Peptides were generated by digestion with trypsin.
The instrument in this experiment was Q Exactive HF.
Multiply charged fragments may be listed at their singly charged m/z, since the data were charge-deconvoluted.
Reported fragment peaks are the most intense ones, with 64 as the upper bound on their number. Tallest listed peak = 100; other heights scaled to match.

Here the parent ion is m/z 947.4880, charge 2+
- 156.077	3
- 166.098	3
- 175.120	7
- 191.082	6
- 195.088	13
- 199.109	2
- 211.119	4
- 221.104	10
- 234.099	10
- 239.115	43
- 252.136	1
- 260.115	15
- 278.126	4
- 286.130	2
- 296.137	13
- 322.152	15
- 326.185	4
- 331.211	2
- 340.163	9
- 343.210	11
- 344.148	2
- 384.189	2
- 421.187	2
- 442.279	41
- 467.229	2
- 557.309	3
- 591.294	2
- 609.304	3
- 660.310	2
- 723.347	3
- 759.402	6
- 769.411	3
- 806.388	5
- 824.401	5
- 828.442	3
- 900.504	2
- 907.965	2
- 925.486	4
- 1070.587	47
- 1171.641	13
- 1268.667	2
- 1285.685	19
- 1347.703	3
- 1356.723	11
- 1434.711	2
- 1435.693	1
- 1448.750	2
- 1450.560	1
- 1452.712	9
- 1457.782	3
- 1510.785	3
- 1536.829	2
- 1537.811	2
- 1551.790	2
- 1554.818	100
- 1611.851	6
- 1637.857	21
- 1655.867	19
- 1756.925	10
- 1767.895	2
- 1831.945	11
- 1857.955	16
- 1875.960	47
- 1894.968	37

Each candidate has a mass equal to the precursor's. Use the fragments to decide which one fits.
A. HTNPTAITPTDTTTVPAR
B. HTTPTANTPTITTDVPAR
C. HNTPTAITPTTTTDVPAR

Option B: HTTPTANTPTITTDVPAR.

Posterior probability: 0.99
Peak identities: 175.120: y1 | 343.210: y3 | 442.279: y4 | 557.309: y5 | 759.402: y7 | 1070.587: y10 | 1171.641: y11 | 1285.685: y12 | 1356.723: y13 | 1457.782: y14 | 1554.818: y15 | 1655.867: y16 | 828.442: y16(2+) | 1756.925: y17 | 239.115: b2 | 340.163: b3 | 609.304: b6 | 723.347: b7 | 824.401: b8 | 1452.712: b14 | 1551.790: b15 | 326.185: y3-NH3 | 1268.667: y12-NH3 | 1536.829: y15-H2O | 1537.811: y15-NH3 | 769.411: y15-NH3(2+) | 1637.857: y16-H2O | 221.104: b2-H2O | 322.152: b3-H2O | 591.294: b6-H2O | 806.388: b8-H2O | 1434.711: b14-H2O | 1435.693: b14-NH3 | 211.119: a2 | 199.109: internal TP | 384.189: internal PTAN